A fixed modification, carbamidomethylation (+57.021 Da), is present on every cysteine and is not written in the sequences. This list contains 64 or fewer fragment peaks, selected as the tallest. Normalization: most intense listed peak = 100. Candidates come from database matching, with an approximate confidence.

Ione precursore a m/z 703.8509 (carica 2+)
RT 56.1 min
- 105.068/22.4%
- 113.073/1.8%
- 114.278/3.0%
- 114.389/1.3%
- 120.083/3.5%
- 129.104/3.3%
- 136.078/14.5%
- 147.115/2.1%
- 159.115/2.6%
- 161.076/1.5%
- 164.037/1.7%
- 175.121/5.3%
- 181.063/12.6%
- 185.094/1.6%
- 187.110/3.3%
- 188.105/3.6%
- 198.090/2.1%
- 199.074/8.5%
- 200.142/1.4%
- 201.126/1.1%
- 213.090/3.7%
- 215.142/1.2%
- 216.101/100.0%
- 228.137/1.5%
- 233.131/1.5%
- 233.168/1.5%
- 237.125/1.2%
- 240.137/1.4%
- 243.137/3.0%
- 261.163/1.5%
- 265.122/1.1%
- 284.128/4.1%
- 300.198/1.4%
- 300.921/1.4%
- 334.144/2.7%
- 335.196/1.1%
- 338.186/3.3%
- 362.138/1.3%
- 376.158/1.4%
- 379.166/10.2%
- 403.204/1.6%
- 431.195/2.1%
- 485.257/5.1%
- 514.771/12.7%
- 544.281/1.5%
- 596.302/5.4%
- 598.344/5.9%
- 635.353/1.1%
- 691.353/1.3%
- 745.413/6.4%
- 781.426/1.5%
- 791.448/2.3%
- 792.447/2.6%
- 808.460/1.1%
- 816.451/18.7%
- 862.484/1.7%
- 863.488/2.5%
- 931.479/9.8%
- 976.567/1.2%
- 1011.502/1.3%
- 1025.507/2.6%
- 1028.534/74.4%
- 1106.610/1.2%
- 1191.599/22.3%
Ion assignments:
y1: 175.121
y2: 338.186
y3: 485.257
y4: 598.344
y5: 745.413
y6: 816.451
y7: 931.479
y8: 1028.534
y8^2: 514.771
y9: 1191.599
y9^2: 596.302
b2: 216.101
b3: 379.166
y8-NH3: 1011.502
b2-H2O: 198.090
b2-NH3: 199.074
b3-NH3: 362.138
a2: 188.105
internal-PD-CO: 185.094
internal-PD: 213.090
internal-FL-CO: 233.168
internal-FL: 261.163
internal-PDA: 284.128
internal-DAF: 334.144
internal-YPD: 376.158
internal-PDAF: 431.195
internal-PDAFL: 544.281
internal-PDAFLF: 691.353
imm F: 120.083
imm Y: 136.078
Proposed peptide: SQYPDAFLFYR
Confidence: high, 99%
Alternative assignments: none
Modifications: none
Formula: C68H91N15O18
Calculated mass: 1405.6667 Da
Precursor mass error: +14.6 ppm
Explained intensity: 78%
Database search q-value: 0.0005
Source protein: DNA mismatch repair protein MutS (mutS, A0A2R8A1J0)
Neutral mass: 1405.687 Da

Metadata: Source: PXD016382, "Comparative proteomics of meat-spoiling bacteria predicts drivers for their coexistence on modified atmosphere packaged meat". Sample conditions: material: bacterial cells; medium: meat simulation medium; time: exponential growth phase. The protease used was trypsin. Note that the data were acquired on Q Exactive HF-X with HCD fragmentation.